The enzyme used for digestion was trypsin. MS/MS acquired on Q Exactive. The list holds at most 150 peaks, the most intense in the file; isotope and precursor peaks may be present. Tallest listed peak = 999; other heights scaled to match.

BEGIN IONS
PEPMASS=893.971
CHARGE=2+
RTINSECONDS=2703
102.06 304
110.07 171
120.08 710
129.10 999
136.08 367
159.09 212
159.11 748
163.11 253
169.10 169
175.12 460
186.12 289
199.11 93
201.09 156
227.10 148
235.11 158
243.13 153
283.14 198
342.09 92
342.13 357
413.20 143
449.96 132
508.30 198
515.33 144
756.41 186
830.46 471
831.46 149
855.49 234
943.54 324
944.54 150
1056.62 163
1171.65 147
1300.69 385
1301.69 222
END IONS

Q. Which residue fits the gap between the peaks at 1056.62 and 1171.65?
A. The residue matching the gap of 115.03 is aspartate (D), residue mass 115.03.

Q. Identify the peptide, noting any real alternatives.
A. SVDGKEDLIWELLNR (0.99)

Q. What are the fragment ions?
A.
mz,ion
102.06,E immonium
159.09,W immonium
159.11,a2
169.10,b2-H2O
175.12,y1
515.33,y4
830.46,y6
831.46,y6 isotope
943.54,y7
944.54,y7 isotope
1056.62,y8
1171.65,y9
1300.69,y10
1301.69,y10 isotope

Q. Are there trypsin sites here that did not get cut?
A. Yes: after K5 (1 in all).

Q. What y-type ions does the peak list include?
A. y1, y4, y6, y7, y8, y9 and y10.